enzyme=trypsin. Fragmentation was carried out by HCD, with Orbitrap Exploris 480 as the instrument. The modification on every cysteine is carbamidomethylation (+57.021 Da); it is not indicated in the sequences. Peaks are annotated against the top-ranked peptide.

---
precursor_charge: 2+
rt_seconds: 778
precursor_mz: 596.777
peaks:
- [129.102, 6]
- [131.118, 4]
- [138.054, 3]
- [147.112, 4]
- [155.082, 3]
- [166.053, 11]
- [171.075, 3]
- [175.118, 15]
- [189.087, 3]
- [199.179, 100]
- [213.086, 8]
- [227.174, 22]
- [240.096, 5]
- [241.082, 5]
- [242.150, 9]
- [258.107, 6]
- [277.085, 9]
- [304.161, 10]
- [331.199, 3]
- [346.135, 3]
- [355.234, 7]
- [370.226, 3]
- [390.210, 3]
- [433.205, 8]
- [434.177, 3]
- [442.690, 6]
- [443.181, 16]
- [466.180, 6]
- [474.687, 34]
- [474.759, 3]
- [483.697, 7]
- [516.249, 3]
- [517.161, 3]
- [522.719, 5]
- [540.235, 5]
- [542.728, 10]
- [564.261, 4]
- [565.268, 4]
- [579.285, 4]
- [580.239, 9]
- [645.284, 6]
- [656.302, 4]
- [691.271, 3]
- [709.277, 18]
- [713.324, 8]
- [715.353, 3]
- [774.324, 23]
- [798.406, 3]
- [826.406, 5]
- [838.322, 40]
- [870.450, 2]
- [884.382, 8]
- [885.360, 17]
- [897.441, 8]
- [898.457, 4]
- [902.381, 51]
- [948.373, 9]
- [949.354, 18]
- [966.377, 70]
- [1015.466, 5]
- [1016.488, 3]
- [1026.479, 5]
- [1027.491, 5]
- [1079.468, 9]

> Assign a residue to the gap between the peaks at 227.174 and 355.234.
The peaks are 128.060 apart, matching glutamine (Q) with residue mass 128.059.

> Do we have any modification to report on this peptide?
Yes, list oxidation on M6.

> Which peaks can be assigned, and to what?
{"y1": 175.118, "a2": 199.179, "b2": 227.174, "int(QE-H2O)": 240.096, "int(IQ)": 242.150, "int(QE)": 258.107, "int(EM(ox))": 277.085, "y2": 304.161, "y5-H2O++": 346.135, "b3": 355.234, "y3": 433.205, "y7-H2O++": 474.687, "y7++": 483.697, "y8++": 540.235, "y4": 580.239, "y5-CH4SO": 645.284, "y5-H2O": 691.271, "y5": 709.277, "y6-CH4SO": 774.324, "y6": 838.322, "y7-CH4SO": 902.381, "y7-H2O": 948.373, "y7-NH3": 949.354, "y7": 966.377, "y8-CH4SO": 1015.466, "y8": 1079.468}

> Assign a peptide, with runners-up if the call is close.
* IIQEEM(ox)EER [almost certain]